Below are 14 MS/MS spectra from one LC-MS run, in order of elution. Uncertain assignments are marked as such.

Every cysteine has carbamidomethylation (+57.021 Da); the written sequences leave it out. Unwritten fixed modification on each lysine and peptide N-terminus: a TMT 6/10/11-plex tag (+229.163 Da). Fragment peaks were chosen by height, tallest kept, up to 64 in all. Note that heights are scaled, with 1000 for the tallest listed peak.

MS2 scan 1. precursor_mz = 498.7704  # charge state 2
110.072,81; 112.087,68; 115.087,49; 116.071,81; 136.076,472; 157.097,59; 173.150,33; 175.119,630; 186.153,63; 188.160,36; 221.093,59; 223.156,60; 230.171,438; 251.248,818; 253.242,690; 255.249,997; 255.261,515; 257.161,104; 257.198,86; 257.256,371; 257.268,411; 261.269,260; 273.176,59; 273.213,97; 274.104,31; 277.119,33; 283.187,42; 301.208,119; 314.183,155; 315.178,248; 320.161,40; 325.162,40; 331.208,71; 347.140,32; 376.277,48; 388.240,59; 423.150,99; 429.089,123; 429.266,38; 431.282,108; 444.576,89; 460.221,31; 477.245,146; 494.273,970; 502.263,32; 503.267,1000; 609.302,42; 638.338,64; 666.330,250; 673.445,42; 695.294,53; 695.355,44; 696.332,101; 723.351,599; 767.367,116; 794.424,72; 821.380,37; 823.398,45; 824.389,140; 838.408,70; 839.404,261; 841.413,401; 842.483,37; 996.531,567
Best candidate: ASDYGVR
Assignment confidence: high
Theoretical neutral mass: 995.5239 Da; Share of listed intensity explained: 47%
Annotation: b3 (503.267); y4 (494.273); y1 (175.119); b5 (723.351); p (996.531); immonium Y (136.076); cleaved tag (230.171); b4 (666.330); y3-NH3 (314.183); y4-NH3 (477.245); b1 (301.208); y2-NH3 (257.161); y6 (696.332); int(SDYG) (423.150); a1 (273.213); y3 (331.208); immonium R-NH3 (112.087); a4 (638.338); b2 (388.240); a5 (695.355); y5 (609.302); int(YGV) (320.161)

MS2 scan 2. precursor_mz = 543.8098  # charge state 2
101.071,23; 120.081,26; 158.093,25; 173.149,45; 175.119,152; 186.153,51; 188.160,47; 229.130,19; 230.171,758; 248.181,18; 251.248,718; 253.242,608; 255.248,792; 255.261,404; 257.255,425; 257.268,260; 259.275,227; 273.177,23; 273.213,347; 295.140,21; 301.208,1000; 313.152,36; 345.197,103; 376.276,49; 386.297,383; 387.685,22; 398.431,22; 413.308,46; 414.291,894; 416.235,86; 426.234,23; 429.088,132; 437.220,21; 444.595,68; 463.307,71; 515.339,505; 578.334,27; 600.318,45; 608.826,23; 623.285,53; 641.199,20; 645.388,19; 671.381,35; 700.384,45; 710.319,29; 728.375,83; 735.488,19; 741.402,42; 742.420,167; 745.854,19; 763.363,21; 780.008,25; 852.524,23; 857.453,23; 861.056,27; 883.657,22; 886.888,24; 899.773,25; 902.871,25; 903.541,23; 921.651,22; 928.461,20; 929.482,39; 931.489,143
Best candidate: not identified

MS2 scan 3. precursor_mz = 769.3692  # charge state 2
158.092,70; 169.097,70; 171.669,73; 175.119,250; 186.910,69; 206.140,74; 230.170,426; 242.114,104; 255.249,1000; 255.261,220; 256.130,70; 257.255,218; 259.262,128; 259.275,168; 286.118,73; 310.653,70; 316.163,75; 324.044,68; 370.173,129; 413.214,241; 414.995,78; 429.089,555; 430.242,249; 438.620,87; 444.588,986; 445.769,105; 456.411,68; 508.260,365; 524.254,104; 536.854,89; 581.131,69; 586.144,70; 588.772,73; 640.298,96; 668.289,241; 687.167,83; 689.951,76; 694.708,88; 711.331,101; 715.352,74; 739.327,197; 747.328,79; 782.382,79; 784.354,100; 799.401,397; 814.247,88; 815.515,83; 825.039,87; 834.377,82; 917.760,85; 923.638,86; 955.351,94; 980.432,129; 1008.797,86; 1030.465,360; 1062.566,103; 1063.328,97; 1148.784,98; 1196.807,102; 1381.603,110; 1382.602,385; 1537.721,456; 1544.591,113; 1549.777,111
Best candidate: YDCAPGSQPASR
Assignment confidence: high
Theoretical neutral mass: 1536.7194 Da; Share of listed intensity explained: 37%
Annotation: p (1537.721); cleaved tag (230.170); y8 (799.401); b2 (508.260); y10 (1030.465); y1 (175.119); y4 (430.242); y4-NH3 (413.214); b3 (668.289); b4 (739.327); int(PGSQ) (370.173); b7 (980.432); int(PGS) (242.114); a4 (711.331); a3 (640.298); y8-NH3 (782.382); y3-NH3 (316.163); y1-NH3 (158.092); int(PAS) (256.130)

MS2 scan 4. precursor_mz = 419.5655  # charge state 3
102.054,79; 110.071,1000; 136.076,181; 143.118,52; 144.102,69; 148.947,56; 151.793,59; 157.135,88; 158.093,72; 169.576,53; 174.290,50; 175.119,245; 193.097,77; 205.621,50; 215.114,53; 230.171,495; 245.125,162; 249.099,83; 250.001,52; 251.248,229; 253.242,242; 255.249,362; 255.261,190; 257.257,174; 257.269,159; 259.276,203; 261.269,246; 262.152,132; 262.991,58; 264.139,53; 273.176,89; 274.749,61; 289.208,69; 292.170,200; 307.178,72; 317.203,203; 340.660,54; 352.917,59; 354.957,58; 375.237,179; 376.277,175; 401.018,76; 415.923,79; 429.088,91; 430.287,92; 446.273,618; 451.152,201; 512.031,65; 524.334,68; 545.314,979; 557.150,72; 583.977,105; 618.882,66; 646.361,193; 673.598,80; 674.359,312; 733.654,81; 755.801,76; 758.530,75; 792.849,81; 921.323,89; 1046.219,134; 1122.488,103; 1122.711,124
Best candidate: SLDEHAISR
Assignment confidence: very high
Theoretical neutral mass: 1255.6724 Da; Share of listed intensity explained: 50%
Annotation: immonium H (110.071); b3 (545.314); y4 (446.273); cleaved tag (230.171); b4 (674.359); y1 (175.119); b1 (317.203); y5 2+ (292.170); a4 (646.361); y3 (375.237); y2-NH3 (245.125); y2 (262.152); b2 (430.287); immonium E (102.054); y1-NH3 (158.093); a1 (289.208)

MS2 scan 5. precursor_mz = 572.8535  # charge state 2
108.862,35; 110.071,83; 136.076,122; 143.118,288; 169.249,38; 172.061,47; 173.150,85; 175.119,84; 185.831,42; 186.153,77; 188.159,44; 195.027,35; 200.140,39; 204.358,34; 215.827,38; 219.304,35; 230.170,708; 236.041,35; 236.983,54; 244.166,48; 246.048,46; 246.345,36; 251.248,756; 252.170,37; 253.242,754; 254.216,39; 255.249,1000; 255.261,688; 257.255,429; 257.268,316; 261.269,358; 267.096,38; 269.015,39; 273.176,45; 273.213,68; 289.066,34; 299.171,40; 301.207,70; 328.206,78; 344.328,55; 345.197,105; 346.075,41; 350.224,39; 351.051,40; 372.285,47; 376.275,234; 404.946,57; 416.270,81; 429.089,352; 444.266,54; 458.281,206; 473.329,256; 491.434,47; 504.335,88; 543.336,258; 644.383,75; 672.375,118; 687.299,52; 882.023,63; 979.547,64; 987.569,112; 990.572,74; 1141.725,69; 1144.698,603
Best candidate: not identified

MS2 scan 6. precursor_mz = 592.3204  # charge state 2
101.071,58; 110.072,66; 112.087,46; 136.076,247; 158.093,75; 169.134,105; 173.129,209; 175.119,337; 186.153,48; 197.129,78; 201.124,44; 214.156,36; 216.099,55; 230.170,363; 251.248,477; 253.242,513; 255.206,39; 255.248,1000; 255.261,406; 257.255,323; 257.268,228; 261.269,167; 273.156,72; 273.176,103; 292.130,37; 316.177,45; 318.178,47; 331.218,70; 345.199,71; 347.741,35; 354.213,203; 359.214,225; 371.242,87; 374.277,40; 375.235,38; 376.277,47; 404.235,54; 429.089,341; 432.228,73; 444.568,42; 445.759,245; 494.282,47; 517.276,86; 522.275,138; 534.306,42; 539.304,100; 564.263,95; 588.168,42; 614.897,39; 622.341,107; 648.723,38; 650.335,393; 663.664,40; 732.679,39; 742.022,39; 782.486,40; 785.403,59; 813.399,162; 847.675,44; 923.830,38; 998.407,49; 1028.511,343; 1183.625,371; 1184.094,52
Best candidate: EYQYPVR
Assignment confidence: low
Annotation: b3 (650.335); p (1183.625); cleaved tag (230.170); y1 (175.119); immonium Y (136.076); b1 (359.214); y3-NH3 (354.213); b4 (813.399); b2 (522.275); a3 (622.341); y3 (371.242); y4-NH3 (517.276); y1-NH3 (158.093); a1 (331.218); a4 (785.403); immonium Q (101.071); a2 (494.282); immonium R-NH3 (112.087); y4 (534.306)

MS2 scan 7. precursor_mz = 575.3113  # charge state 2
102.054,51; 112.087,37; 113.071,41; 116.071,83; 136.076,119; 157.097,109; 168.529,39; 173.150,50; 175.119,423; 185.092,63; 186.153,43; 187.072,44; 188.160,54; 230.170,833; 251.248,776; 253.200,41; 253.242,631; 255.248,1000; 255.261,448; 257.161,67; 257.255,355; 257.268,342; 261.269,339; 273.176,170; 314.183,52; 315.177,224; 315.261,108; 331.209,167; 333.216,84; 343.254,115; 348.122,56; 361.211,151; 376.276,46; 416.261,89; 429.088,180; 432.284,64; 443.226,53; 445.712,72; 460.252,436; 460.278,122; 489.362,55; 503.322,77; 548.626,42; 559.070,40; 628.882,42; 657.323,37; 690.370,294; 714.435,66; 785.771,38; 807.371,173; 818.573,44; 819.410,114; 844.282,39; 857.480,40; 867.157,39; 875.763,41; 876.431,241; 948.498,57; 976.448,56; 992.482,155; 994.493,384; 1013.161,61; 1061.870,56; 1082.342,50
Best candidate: IMTDEGVR
Assignment confidence: moderate
Annotation: cleaved tag (230.170); y4 (460.252); y1 (175.119); b4 (690.370); b6 (876.431); y7 (807.371); y3 (331.209); b1 (343.254); b5 (819.410); a1 (315.261); y2-NH3 (257.161); int(MTD) (348.122); y4-NH3 (443.226); y3-NH3 (314.183); immonium E (102.054); immonium R-NH3 (112.087)

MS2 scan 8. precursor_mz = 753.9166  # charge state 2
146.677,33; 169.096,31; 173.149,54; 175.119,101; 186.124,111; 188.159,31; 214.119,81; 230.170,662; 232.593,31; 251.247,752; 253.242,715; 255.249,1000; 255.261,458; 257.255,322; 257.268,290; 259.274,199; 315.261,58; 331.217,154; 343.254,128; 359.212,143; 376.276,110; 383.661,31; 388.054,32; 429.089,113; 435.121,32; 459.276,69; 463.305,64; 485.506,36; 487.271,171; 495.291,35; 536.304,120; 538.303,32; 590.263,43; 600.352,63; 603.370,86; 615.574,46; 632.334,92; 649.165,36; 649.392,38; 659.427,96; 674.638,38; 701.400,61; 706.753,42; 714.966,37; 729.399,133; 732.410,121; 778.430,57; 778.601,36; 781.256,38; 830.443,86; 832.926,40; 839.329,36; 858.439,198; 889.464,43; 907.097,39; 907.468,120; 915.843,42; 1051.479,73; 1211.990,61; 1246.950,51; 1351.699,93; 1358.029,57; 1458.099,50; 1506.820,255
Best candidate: EQLEEICK
Assignment confidence: high
Theoretical neutral mass: 1505.8165 Da; Share of listed intensity explained: 29%
Annotation: cleaved tag (230.170); p (1506.820); b5 (858.439); b2 (487.271); a1 (331.217); b1 (359.212); b4 (729.399); y5 (907.468); y2 (536.304); y1 (376.276); a5 (830.443); a2 (459.276); b3 (600.352); a4 (701.400); y4 (778.430); y5-H2O (889.464); y3 (649.392)

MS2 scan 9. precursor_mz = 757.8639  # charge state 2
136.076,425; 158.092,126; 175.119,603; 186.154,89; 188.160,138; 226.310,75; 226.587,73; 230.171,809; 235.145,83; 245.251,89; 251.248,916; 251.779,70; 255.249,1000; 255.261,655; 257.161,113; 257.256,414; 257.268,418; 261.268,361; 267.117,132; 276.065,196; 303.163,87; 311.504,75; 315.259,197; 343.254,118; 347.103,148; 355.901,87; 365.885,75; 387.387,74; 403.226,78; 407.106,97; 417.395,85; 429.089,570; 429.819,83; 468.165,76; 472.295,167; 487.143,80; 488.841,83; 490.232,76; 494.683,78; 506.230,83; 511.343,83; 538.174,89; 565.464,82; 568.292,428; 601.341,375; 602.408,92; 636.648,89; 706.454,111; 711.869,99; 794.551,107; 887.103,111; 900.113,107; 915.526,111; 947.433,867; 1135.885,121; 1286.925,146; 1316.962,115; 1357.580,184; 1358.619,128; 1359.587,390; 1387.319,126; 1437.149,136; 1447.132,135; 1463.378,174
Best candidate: LEEACDMYVR
Assignment confidence: low
Annotation: b6 (947.433); cleaved tag (230.171); y1 (175.119); y4 (568.292); immonium Y (136.076); b3 (601.341); a1 (315.259); b2 (472.295); int(ACD) (347.103); y1-NH3 (158.092); b1 (343.254); y2-NH3 (257.161); int(CDM) (407.106)

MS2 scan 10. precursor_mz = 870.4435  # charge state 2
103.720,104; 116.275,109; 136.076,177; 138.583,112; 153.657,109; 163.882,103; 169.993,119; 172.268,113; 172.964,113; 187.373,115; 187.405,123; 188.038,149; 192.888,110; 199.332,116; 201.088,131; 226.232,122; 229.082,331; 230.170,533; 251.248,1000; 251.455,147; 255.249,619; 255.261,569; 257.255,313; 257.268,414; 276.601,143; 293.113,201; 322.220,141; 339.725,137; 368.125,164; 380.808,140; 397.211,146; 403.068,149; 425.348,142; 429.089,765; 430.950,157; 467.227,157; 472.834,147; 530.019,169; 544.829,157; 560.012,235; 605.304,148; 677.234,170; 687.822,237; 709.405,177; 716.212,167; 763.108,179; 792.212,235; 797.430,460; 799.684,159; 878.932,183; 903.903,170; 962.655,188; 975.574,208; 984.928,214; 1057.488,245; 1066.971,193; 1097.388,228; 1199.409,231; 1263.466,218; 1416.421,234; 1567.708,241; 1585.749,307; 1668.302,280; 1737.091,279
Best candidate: GPAIDNLAYEYER
Assignment confidence: very low
Annotation: cleaved tag (230.170); b6 (797.430); y8 (1057.488); immonium Y (136.076); y3 (467.227)

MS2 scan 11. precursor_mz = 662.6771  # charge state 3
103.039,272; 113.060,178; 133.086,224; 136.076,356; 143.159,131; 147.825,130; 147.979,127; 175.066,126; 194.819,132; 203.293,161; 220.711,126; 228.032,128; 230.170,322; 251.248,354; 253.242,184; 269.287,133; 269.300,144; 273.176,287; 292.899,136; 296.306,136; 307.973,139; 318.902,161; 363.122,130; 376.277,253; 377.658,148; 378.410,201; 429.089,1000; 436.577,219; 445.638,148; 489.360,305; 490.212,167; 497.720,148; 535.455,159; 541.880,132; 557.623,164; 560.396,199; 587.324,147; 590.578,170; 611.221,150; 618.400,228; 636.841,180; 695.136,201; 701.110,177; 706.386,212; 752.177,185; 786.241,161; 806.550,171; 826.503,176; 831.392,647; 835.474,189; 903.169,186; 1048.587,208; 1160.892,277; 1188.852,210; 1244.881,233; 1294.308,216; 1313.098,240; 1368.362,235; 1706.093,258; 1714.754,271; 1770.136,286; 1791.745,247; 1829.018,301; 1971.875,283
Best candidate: ELDEDYLCTELK
Assignment confidence: moderate
Annotation: b5 (831.392); immonium Y (136.076); cleaved tag (230.170); y2 (489.360); y1 (376.277); y3 (618.400); b3 (587.324)

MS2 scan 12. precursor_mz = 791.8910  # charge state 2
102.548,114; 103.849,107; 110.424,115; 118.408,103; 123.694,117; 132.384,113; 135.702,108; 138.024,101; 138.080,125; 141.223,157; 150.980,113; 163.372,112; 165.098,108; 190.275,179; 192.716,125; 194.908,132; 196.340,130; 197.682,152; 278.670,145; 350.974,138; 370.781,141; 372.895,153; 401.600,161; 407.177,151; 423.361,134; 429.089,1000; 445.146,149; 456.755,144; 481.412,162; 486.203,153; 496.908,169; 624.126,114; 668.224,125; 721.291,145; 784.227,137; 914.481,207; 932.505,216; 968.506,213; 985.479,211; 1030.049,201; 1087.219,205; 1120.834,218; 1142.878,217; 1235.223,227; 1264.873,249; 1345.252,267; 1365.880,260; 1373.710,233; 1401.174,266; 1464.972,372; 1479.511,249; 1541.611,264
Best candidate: unassigned

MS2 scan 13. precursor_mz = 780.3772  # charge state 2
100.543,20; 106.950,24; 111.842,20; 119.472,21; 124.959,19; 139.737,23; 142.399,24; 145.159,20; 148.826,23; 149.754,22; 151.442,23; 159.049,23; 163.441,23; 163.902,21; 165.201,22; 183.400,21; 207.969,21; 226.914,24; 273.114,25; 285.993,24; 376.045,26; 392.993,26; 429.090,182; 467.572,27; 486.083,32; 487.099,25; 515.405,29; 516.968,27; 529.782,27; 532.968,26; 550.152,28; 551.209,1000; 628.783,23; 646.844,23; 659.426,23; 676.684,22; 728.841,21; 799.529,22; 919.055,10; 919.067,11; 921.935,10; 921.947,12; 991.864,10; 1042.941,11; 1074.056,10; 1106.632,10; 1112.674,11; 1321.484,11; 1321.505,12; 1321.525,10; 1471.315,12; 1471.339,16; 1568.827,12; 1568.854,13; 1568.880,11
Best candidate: no confident match

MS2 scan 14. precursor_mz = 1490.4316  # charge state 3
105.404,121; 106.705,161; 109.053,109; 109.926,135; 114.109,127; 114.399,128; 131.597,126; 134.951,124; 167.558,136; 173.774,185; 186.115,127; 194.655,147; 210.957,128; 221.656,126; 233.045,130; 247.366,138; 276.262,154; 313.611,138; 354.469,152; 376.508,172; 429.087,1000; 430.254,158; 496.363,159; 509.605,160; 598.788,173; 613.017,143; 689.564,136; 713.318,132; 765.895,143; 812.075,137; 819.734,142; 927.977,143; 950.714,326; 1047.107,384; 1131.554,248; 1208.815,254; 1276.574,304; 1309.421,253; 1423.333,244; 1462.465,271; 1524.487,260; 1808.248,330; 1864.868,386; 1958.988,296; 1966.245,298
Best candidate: no peptide assigned

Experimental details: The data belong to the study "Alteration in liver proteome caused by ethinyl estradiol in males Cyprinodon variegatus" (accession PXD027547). The sample was obtained from Cyprinodon variegatus. Experimental condition: run type: fraction series; material: liver; sex: male; TMT mix: 5 ethinyl estradiol 100 ng/L pools and 5 solvent control (DMSO) pools; time: 7 days exposure. Enzyme: trypsin. Acquired on LTQ Orbitrap Elite.